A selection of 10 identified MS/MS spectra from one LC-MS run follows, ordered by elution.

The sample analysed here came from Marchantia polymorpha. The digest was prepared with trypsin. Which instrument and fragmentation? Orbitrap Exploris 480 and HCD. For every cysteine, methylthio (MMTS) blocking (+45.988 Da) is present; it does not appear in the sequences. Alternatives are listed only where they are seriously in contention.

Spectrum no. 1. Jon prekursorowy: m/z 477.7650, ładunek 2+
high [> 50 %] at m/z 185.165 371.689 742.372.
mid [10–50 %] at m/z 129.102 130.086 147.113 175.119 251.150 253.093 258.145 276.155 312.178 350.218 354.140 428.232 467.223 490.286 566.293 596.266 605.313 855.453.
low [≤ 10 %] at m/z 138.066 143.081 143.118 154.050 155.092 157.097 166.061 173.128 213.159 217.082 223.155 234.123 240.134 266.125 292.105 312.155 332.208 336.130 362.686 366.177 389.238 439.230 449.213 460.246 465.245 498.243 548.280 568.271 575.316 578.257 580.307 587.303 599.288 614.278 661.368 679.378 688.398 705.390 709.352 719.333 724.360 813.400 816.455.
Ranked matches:
1) VLHDTLEK (very high)
Mods: none
Elemental formula: C42H71N11O14
Share of listed intensity explained: 73%
Backbone bonds with an ion: 7 of 7
Species: Marchantia polymorpha
Annotated peaks: 129.102 y1-H2O, 130.086 y1-NH3, 147.113 y1, 185.165 a2, 213.159 b2, 217.082 internal DT, 223.155 internal LH-CO, 251.150 internal LH, 253.093 internal HD, 258.145 y2-H2O, 276.155 y2, 332.208 b3-H2O, 336.130 internal HDT-H2O, 350.218 b3, 354.140 internal HDT, 362.686 y6-H2O(2+), 366.177 internal LHD, 371.689 y6(2+), 389.238 y3, 428.232 y7(2+), 465.245 b4, 467.223 internal LHDT, 490.286 y4, 548.280 b5-H2O, 566.293 b5, 587.303 y5-H2O, 605.313 y5, 661.368 b6-H2O, 679.378 b6, 724.360 y6-H2O, 742.372 y6, 855.453 y7

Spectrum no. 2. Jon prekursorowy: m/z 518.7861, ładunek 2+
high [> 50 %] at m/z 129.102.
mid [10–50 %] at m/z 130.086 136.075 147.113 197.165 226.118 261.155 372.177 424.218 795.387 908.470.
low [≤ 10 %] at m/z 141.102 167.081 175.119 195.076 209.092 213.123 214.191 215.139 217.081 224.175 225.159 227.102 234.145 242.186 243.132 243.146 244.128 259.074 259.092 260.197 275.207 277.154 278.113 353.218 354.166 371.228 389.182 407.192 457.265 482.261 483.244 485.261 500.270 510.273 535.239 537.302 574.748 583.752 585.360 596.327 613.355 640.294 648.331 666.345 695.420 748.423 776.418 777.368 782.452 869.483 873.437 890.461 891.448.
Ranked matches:
1) KLEEIYNK (very high)
Mods: none
Elemental formula: C47H77N11O15
Share of listed intensity explained: 81%
Backbone bonds with an ion: 7 of 7
Species: Marchantia polymorpha
Annotated peaks: 129.102 y1-H2O, 130.086 y1-NH3, 136.075 imm Y, 147.113 y1, 214.191 a2, 215.139 internal LE-CO, 224.175 b2-H2O, 225.159 b2-NH3, 242.186 b2, 243.132 internal LE, 243.146 y2-H2O, 244.128 y2-NH3, 259.092 internal EE, 261.155 y2, 277.154 internal IY, 278.113 internal YN, 353.218 b3-H2O, 354.166 internal LEE-H2O, 371.228 b3, 372.177 internal LEE, 407.192 y3-NH3, 424.218 y3, 482.261 b4-H2O, 483.244 b4-NH3, 485.261 internal LEEI, 500.270 b4, 510.273 p-NH3(2+), 535.239 internal EEIY, 537.302 y4, 585.360 a5, 596.327 b5-NH3, 613.355 b5, 648.331 y5-H2O, 666.345 y5, 748.423 a6, 776.418 b6, 795.387 y6, 873.437 b7-NH3, 890.461 b7, 891.448 y7-NH3, 908.470 y7

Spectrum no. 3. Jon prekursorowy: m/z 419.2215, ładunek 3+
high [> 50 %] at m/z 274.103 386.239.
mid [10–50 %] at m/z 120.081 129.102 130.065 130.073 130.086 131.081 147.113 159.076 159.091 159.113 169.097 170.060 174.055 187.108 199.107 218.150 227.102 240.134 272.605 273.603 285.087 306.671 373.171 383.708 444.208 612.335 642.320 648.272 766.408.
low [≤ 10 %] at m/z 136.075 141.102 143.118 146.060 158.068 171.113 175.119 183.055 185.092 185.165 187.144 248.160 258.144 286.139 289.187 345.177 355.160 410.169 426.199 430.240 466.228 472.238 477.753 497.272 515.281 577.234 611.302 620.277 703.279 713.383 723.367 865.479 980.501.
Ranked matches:
1) VSADVATPEPAAK (very high)
Mods: none
Elemental formula: C54H90N14O20
Share of listed intensity explained: 69%
Backbone bonds with an ion: 11 of 12
Species: Marchantia polymorpha
Annotated peaks: 129.102 y1-H2O, 130.086 y1-NH3, 131.081 internal SA-CO, 143.118 internal VA-CO, 147.113 y1, 159.076 internal SA, 159.113 a2, 169.097 b2-H2O, 171.113 internal VA, 187.108 b2, 199.107 internal TP, 218.150 y2, 227.102 internal PE, 240.134 b3-H2O, 258.144 b3, 274.103 internal SAD, 286.139 internal ADV, 289.187 y3, 306.671 y6(2+), 345.177 a4, 355.160 b4-H2O, 373.171 b4, 383.708 y8-H2O(2+), 386.239 y4, 466.228 internal PEPAA, 472.238 b5, 497.272 y5-H2O, 515.281 y5, 612.335 y6, 713.383 y7, 723.367 b8-H2O, 766.408 y8-H2O, 865.479 y9-H2O, 980.501 y10-H2O

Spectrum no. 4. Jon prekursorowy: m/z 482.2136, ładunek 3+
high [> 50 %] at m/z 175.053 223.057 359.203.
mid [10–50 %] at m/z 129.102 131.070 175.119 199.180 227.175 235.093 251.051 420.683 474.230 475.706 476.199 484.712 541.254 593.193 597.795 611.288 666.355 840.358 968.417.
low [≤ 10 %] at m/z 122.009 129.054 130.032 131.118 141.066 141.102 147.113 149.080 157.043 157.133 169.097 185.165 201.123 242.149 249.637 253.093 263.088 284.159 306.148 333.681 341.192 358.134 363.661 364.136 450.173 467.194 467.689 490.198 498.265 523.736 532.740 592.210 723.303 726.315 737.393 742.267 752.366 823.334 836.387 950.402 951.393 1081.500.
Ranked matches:
1) TCLLQNDHDPSR (very high)
Mods: only the fixed ones
Elemental formula: C57H93N19O21S2
Share of listed intensity explained: 69%
Backbone bonds with an ion: 9 of 11
Species: Marchantia polymorpha
Annotated peaks: 175.119 y1, 199.180 internal LL-CO, 223.057 a2, 227.175 internal LL, 235.093 internal CL-CO, 242.149 internal LQ, 251.051 b2, 253.093 internal DH, 263.088 internal CL, 306.148 y5(2+), 341.192 y3-H2O, 358.134 internal QND, 359.203 y3, 363.661 y6(2+), 364.136 b3, 420.683 y7(2+), 474.230 y4, 475.706 y8-H2O(2+), 476.199 y8-NH3(2+), 484.712 y8(2+), 532.740 y9-NH3(2+), 541.254 y9(2+), 597.795 y10(2+), 611.288 y5, 726.315 y6, 823.334 y7-NH3, 840.358 y7, 950.402 y8-H2O, 951.393 y8-NH3, 968.417 y8, 1081.500 y9

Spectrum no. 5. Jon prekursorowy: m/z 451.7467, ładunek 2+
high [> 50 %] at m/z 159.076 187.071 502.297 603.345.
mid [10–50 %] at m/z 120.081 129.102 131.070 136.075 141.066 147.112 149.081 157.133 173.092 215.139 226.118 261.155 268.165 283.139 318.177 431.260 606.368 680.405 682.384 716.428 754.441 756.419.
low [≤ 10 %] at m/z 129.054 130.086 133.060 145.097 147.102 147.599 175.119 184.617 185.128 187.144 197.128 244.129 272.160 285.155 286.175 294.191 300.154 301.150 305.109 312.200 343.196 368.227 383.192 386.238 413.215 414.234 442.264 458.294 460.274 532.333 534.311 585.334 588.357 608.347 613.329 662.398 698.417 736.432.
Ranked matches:
1) DALTALGNK (high)
Mods: none
Elemental formula: C38H67N11O14
Share of listed intensity explained: 67%
Backbone bonds with an ion: 7 of 8
Species: Marchantia polymorpha
Annotated peaks: 129.102 y1-H2O, 130.086 y1-NH3, 145.097 internal TA-CO, 147.112 y1, 157.133 internal AL-CO, 159.076 a2, 173.092 internal TA, 185.128 internal AL, 187.071 b2, 187.144 internal LT-CO, 197.128 internal LT-H2O, 215.139 internal LT, 244.129 y2-NH3, 261.155 y2, 268.165 internal ALT-H2O, 272.160 a3, 285.155 internal LGN, 286.175 internal ALT, 300.154 b3, 301.150 y3-NH3, 318.177 y3, 343.196 internal TALG, 383.192 b4-H2O, 414.234 y4-NH3, 431.260 y4, 502.297 y5, 603.345 y6, 698.417 y7-H2O, 716.428 y7

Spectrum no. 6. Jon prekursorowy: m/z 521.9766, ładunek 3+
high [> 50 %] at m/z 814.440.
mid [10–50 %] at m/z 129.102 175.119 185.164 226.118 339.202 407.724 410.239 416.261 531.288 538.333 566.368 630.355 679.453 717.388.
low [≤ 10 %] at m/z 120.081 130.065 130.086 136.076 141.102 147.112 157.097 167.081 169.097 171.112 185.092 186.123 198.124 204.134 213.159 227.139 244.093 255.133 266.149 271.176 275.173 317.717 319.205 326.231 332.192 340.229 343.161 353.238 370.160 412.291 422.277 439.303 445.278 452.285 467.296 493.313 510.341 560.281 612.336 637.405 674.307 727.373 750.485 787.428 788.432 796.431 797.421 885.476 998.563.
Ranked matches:
1) VLKPQLAPSVDQIR (very high)
Mods: none
Elemental formula: C70H122N20O20
Share of listed intensity explained: 74%
Backbone bonds with an ion: 10 of 13
Annotated peaks: 141.102 internal AP-CO, 157.097 internal PS-CO, 167.081 internal PS-H2O, 169.097 internal AP, 175.119 y1, 185.092 internal PS, 185.164 a2, 198.124 internal PQ-CO, 213.159 b2, 226.118 internal PQ, 244.093 internal DQ, 266.149 y4(2+), 271.176 y2-NH3, 275.173 b5-NH3(2+), 339.202 internal PQL, 340.229 b6(2+), 343.161 internal VDQ, 407.724 y7(2+), 410.239 internal PQLA, 416.261 y3, 467.296 internal LKPQ, 531.288 y4, 566.368 b5, 612.336 y11(2+), 630.355 y5, 679.453 b6, 717.388 y6, 750.485 b7, 796.431 y7-H2O, 797.421 y7-NH3, 814.440 y7, 885.476 y8, 998.563 y9

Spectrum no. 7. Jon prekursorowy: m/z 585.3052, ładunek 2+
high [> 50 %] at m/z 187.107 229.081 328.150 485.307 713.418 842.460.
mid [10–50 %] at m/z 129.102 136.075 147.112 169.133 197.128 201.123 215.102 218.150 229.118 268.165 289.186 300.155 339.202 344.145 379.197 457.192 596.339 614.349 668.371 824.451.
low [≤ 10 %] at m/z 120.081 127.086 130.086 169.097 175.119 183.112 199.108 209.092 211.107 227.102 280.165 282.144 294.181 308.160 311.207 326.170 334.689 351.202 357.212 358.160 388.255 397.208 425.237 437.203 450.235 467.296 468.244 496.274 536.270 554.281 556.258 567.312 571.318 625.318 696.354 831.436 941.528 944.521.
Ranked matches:
1) (ac)-ADVEVEPVAAK (very high)
Mods: acetylation on the N-terminus
Elemental formula: C51H84N12O19
Share of listed intensity explained: 83%
Backbone bonds with an ion: 9 of 10
Annotated peaks: 129.102 y1-H2O, 130.086 y1-NH3, 147.112 y1, 169.133 internal PV-CO, 187.107 internal DV-CO, 197.128 internal PV, 199.108 internal EP-CO, 201.123 y2-NH3, 209.092 internal EP-H2O, 211.107 internal VE-H2O, 215.102 internal DV, 218.150 y2, 227.102 internal EP, 229.081 b2, 229.118 internal VE, 268.165 internal PVA, 289.186 y3, 300.155 a3, 308.160 internal VEP-H2O, 326.170 internal VEP, 328.150 b3, 339.202 internal PVAA, 344.145 internal DVE, 357.212 y7(2+), 358.160 internal EVE, 388.255 y4, 397.208 internal EPVA, 425.237 internal VEPV, 457.192 b4, 485.307 y5, 556.258 b5, 596.339 y6-H2O, 614.349 y6, 713.418 y7, 824.451 y8-H2O, 842.460 y8, 941.528 y9

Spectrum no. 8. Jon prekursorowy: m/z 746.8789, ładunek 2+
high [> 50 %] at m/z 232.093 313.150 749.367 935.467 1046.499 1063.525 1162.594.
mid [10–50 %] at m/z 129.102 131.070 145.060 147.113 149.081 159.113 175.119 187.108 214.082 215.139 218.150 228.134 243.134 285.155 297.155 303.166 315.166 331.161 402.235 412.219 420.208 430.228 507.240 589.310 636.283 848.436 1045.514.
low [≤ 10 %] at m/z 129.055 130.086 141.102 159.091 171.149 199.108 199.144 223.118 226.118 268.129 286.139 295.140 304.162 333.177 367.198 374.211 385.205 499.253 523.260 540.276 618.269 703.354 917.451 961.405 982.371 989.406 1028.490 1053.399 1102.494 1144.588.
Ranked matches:
1) SGSVVQSVLESSDAK (very high)
Mods: none
Elemental formula: C61H105N17O26
Share of listed intensity explained: 81%
Backbone bonds with an ion: 13 of 14
Species: Marchantia polymorpha
Annotated peaks: 129.102 y1-H2O, 130.086 y1-NH3, 145.060 b2, 147.113 y1, 159.113 internal SV-CO, 171.149 internal VV-CO, 187.108 internal SV, 199.144 internal VV, 214.082 b3-H2O, 215.139 internal LE-CO, 218.150 y2, 228.134 internal VQ, 232.093 b3, 243.134 internal LE, 303.166 a4, 313.150 b4-H2O, 315.166 y3-H2O, 331.161 b4, 333.177 y3, 402.235 a5, 412.219 b5-H2O, 420.208 y4, 430.228 b5, 507.240 y5, 523.260 y10-H2O(2+), 540.276 b6-H2O, 618.269 y6-H2O, 636.283 y6, 749.367 y7, 848.436 y8, 917.451 y9-H2O, 935.467 y9, 1045.514 y10-H2O, 1046.499 y10-NH3, 1063.525 y10, 1144.588 y11-H2O, 1162.594 y11

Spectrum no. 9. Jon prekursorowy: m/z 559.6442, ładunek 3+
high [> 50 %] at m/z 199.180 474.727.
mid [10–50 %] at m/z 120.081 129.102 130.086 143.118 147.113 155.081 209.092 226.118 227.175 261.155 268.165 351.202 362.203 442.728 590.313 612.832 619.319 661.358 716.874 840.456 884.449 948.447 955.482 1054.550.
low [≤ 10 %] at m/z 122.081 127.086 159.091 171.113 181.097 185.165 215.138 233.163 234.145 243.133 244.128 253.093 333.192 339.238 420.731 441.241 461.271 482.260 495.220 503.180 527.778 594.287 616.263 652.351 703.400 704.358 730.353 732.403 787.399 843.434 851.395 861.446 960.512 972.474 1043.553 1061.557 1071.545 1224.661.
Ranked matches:
1) LLEPGLVDHIEVTNK (very high)
Mods: none
Elemental formula: C75H125N19O24
Share of listed intensity explained: 67%
Backbone bonds with an ion: 12 of 14
Annotated peaks: 127.086 internal PG-CO, 129.102 y1-H2O, 130.086 y1-NH3, 143.118 internal GL-CO, 147.113 y1, 155.081 internal PG, 171.113 internal GL, 199.180 a2, 215.138 internal LE-CO, 227.175 b2, 243.133 internal LE, 244.128 y2-NH3, 253.093 internal DH, 261.155 y2, 268.165 internal PGL, 362.203 y3, 420.731 y7(2+), 441.241 y12(3+), 461.271 y4, 482.260 internal PGLVD, 495.220 internal DHIE, 527.778 y9(2+), 590.313 y5, 612.832 y11(2+), 619.319 internal PGLVDH, 652.351 y12-H2O(2+), 661.358 y12(2+), 703.400 y6, 716.874 y13-H2O(2+), 840.456 y7, 955.482 y8, 1054.550 y9, 1224.661 y11

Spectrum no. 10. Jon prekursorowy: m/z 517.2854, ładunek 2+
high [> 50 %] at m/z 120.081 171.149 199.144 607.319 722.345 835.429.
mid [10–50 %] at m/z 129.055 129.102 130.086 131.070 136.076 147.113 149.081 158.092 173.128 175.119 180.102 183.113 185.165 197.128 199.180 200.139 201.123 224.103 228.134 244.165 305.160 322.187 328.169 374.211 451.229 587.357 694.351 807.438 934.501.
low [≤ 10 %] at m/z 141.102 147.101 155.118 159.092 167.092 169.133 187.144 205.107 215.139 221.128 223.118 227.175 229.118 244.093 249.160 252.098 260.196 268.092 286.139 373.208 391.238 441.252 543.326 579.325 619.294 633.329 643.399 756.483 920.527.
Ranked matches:
1) VVLDGVEFR (very high)
Mods: none
Elemental formula: C47H76N12O14
Share of listed intensity explained: 46%
Backbone bonds with an ion: 7 of 8
Annotated peaks: 120.081 imm F, 158.092 y1-NH3, 171.149 a2, 175.119 y1, 199.144 b2, 201.123 internal LD-CO, 229.118 internal LD, 286.139 internal LDG, 305.160 y2-NH3, 322.187 y2, 451.229 y3, 607.319 y5, 722.345 y6, 835.429 y7, 934.501 y8